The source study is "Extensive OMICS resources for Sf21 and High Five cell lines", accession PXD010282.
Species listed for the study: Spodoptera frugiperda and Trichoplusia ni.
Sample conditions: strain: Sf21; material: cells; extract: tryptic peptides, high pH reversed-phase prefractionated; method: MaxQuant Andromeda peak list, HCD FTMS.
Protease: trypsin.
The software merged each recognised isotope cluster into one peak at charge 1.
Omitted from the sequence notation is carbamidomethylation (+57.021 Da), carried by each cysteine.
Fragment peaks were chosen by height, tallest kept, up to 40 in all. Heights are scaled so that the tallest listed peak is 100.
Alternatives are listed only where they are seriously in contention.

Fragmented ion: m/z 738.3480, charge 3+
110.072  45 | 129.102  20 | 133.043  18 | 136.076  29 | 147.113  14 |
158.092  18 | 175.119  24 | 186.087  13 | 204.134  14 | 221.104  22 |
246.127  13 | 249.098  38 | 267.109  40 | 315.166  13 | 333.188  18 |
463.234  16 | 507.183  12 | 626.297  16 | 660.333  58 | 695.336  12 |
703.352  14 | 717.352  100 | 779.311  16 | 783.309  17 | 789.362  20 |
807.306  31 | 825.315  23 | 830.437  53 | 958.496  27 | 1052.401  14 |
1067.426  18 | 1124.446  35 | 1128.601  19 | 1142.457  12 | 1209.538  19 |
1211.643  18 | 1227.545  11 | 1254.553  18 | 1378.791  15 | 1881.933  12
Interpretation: EHEEYHIM[+15.9949]GLQLGPTEASR (0.99)
Mods: oxidation on M8
Formula: C94H145N27O33S
Calculated mass: 2212.0219 Da
Precursor mass error: +0.1 ppm
Explained intensity: 67%
Bonds covered: 11 of 18
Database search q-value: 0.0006
Residues the ladder does not order: E3-H6, I7-M8, P14-E16, A17-S18
Marked peaks:
110.072  45 = immonium H | 129.102  20 = ? | 133.043  18 = ? | 136.076  29 = immonium Y | 147.113  14 = ? |
158.092  18 = y1-NH3 | 175.119  24 = y1 | 186.087  13 = ? | 204.134  14 = ? | 221.104  22 = ? |
246.127  13 = ? | 249.098  38 = b2-H2O | 267.109  40 = b2 | 315.166  13 = ? | 333.188  18 = y3 |
463.234  16 = ? | 507.183  12 = b4-H2O | 626.297  16 = ? | 660.333  58 = y6 | 695.336  12 = y18³⁺ |
703.352  14 = ? | 717.352  100 = y7 | 779.311  16 = ? | 783.309  17 = ? | 789.362  20 = ? |
807.306  31 = b6-H2O | 825.315  23 = b6 | 830.437  53 = y8 | 958.496  27 = y9 | 1052.401  14 = ? |
1067.426  18 = b8-H2O | 1124.446  35 = b9-H2O | 1128.601  19 = y11 | 1142.457  12 = b9 | 1209.538  19 = ? |
1211.643  18 = y12-CH4SO | 1227.545  11 = ? | 1254.553  18 = ? | 1378.791  15 = ? | 1881.933  12 = ?